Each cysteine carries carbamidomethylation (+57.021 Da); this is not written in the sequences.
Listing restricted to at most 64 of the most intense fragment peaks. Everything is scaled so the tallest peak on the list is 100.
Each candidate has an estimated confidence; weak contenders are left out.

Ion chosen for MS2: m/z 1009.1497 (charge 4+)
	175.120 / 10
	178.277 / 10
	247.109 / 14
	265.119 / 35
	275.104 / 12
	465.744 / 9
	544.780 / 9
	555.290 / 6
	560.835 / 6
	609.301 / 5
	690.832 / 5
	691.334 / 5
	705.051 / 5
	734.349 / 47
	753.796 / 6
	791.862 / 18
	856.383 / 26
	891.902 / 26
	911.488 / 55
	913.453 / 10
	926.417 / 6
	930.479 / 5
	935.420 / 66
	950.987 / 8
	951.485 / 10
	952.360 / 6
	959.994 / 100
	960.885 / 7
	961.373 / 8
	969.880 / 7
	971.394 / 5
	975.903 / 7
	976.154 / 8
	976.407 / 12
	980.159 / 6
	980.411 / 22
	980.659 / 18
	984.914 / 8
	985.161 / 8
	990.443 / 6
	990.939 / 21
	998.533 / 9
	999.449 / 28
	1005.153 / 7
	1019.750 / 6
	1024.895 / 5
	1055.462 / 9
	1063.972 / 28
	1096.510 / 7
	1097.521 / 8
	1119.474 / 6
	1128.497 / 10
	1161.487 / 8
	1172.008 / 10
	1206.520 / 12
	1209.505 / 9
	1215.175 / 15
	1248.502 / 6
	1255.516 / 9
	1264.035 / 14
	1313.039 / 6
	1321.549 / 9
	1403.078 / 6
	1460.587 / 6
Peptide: EYGSQEGKHDYDDS(ph)SEEQSAEDSYEASPGSETQRR
P(correct): 0.75
Lower-ranked matches: EYGSQEGKHDYDDSS(ph)EEQSAEDSYEASPGSETQRR (0.25)
The doubt is over which residue is modified.
What each peak is (top candidate): 175.12 (y1); 265.12 (a2); 275.10 (b2-H2O); 465.74 (y8^2+); 544.78 (y10^2+); 609.30 (y11^2+); 690.83 (y12^2+); 691.33 (y12^2+ 13C); 734.35 (y13^2+); 753.80 (b13-H2O^2+); 791.86 (y14^2+); 856.38 (y15^2+); 891.90 (y16^2+); 913.45 (y8-NH3); 926.42 (y17-H2O^2+); 930.48 (y8); 935.42 (y17^2+); 969.88 (b17-H3PO4^2+); 990.44 (y18-H2O^2+); 990.94 (y18-NH3^2+); 999.45 (y18^2+); 1055.46 (y19-NH3^2+); 1063.97 (y19^2+); 1128.50 (y20^2+); 1172.01 (y21^2+); 1206.52 (y22-H3PO4^2+); 1255.52 (y22^2+); 1264.04 (y23-H3PO4^2+); 1321.55 (y24-H3PO4^2+); 1403.08 (y25-H3PO4^2+); 1460.59 (y26-H3PO4^2+)

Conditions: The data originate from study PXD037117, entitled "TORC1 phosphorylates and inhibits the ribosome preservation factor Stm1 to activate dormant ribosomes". The study's record names Saccharomyces cerevisiae and Homo sapiens. Experimental condition: extract: phosphopeptides (Fe(III)-IMAC enrichment). The measurements were made on Orbitrap Fusion Lumos.